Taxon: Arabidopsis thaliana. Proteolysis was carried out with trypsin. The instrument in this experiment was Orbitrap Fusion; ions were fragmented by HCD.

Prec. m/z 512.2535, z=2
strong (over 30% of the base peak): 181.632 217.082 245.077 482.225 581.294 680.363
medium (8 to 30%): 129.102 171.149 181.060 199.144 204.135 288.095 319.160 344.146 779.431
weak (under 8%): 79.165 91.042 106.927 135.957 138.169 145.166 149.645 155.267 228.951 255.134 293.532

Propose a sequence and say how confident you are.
{"DEVVVYDGK": 0.99}

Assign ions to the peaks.
129.102: y1-H2O
171.149: int(VV-CO)
199.144: int(VV)
204.135: y2
217.082: a2
245.077: b2
319.160: y3
344.146: b3
482.225: y4
581.294: y5
680.363: y6
779.431: y7

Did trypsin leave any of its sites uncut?
The peptide contains none.